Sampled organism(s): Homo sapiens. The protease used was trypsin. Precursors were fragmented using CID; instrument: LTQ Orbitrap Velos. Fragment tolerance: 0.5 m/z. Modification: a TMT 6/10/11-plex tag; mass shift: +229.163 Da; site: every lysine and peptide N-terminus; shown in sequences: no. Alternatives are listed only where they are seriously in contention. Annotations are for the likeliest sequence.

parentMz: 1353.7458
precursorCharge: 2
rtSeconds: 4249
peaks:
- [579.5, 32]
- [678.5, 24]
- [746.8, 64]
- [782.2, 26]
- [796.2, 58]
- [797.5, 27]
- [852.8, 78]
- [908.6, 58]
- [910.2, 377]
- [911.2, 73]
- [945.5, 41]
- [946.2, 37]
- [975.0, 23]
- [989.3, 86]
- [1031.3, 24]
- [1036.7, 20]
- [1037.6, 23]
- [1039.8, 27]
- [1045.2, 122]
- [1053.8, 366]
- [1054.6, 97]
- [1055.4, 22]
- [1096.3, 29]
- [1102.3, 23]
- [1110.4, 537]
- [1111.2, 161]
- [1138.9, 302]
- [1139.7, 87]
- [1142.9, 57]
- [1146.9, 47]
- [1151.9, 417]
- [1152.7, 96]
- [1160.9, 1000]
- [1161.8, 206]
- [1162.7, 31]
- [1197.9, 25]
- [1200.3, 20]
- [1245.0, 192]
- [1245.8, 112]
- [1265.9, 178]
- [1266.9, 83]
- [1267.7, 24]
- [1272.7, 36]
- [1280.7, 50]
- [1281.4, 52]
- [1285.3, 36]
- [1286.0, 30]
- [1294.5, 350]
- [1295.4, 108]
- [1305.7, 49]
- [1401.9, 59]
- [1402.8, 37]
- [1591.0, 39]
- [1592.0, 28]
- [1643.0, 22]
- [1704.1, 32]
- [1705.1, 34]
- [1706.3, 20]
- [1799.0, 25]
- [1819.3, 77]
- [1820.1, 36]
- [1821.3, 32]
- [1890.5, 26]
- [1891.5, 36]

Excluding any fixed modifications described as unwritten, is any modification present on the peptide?
No modification to report.

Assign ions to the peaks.
579.5 (b3); 678.5 (b4); 908.6 (b6); 910.2 (b12++); 989.3 (b14++); 1053.8 (b15++); 1110.4 (b16++); 1160.9 (b17++); 1245.0 (b19++); 1265.9 (b7); 1266.9 (b7 isotope); 1294.5 (b20++); 1591.0 (b10); 1592.0 (b10 isotope); 1704.1 (b11); 1705.1 (b11 isotope); 1799.0 (y15)

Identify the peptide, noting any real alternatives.
TFTVTEKPEVIDASELTPAVT, confident

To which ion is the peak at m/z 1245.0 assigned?
Peak m/z 1245.0 -> b19++: the first 19 residues (TFTVTEKPEVIDASELTPA), charge 2+.